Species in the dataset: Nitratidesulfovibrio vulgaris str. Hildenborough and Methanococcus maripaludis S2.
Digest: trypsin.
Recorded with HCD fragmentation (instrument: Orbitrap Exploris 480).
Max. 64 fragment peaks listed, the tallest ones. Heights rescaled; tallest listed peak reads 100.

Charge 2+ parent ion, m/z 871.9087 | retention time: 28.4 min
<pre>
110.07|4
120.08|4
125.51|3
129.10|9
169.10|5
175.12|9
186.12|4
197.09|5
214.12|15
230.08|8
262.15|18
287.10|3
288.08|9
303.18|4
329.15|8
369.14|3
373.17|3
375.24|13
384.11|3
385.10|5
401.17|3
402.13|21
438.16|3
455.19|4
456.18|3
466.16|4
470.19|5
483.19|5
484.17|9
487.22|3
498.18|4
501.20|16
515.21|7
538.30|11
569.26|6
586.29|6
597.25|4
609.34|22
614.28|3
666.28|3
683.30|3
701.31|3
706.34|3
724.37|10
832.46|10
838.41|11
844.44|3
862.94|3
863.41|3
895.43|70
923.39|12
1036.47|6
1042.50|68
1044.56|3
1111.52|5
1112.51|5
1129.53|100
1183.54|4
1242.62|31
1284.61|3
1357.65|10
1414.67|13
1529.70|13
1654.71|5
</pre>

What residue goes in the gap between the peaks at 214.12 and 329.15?
A residue mass of 115.03, that of aspartate (D), matches the observed gap of 115.03.

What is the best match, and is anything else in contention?
VNDGDLSFGNDAYISR
Estimated probability: 99%

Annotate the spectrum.
imm F 120.08, y(1) 175.12, a(2) 186.12, b(2)-NH3 197.09, b(2) 214.12, internal ND 230.08, y(2) 262.15, internal NDG 287.10, internal DGD 288.08, b(3) 329.15, b(4)-NH3 369.14, internal GDLS 373.17, y(3) 375.24, internal DGDL 401.17, internal NDGD 402.13, b(5)-H2O 483.19, b(5)-NH3 484.17, b(5) 501.20, y(4) 538.30, a(6) 586.29, b(6)-NH3 597.25, y(5) 609.34, b(6) 614.28, b(7)-H2O 683.30, b(7) 701.31, y(6) 724.37, y(7) 838.41, y(8) 895.43, y(9) 1042.50, y(10)-H2O 1111.52, y(10)-NH3 1112.51, y(10) 1129.53, y(11) 1242.62, y(12) 1357.65, y(13) 1414.67, y(14) 1529.70

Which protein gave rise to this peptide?
Outer membrane protein assembly factor BamA (bamA, Q729H8, Nitratidesulfovibrio vulgaris), residues 516 to 531.

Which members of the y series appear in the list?
y1, y2, y3, y4, y5, y6, y7, y8, y9, y10, y11, y12, y13 and y14.

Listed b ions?
b2, b3, b5, b6 and b7.